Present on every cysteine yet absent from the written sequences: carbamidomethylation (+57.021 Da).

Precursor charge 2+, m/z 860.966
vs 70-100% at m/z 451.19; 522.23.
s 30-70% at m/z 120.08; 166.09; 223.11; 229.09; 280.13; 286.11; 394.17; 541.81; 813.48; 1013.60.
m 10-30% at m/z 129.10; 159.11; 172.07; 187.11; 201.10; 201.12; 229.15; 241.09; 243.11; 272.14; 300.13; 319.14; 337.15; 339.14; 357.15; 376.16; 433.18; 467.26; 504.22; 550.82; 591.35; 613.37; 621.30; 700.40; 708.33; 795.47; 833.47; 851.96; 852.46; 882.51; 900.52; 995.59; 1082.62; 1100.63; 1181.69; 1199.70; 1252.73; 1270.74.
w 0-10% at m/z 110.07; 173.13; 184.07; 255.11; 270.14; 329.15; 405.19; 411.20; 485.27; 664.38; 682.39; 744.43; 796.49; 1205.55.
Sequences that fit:
1) VGLGGTKSISISVAGGGGGF [99%]
Modifications: none | Chemical formula: C75H125N21O25 | Monoisotopic mass: 1719.9155 Da | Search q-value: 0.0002 | Source protein: Keratin, type II cytoskeletal 2 epidermal (KRT2, P35908) | Protein positions: 64-83 | Organism: Homo sapiens | Observed mass: 1719.917 Da | Order not shown by the fragments: V1-T6
Labelled peaks: y7 at 522.23; y6 at 451.19; y2 at 223.11; internal GGGG at 229.09; y1 at 166.09; Imm-F at 120.08; y5 at 394.17; b12-H2O++ at 541.81; b9 at 813.48; b11 at 1013.60; y3 at 280.13; y4 at 337.15; y9 at 708.33; a2 at 129.10; b13 at 1199.70; b12-H2O at 1082.62; b12 at 1100.63; b14 at 1270.74; b10 at 900.52; b9-H2O at 795.47; b13-H2O at 1181.69; b11-H2O at 995.59; b8 at 700.40; b7 at 613.37; precursor-H2O++ 13C at 852.46; internal GGG at 172.07; y8 at 621.30; b12++ at 550.82; precursor-H2O++ at 851.96; y4-H2O at 319.14; b6-H2O at 467.26; b10-H2O at 882.51; b13-H2O++ at 591.35; internal AGGG at 243.11; internal SV at 187.11; b14-H2O at 1252.73; b6 at 485.27; b15++ at 664.38; b8-H2O at 682.39

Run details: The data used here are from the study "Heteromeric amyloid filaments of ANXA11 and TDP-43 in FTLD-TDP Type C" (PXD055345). The sample is from Homo sapiens. Recorded for this sample: material: prefrontal cortex, sarkosyl-insoluble filament extract; clinical group: FTLD-TDP type C; extract: sarkosyl-insoluble, chymotrypsin digest; fraction: 3. For digestion, chymotrypsin was used. Measured on Q Exactive Plus (HCD).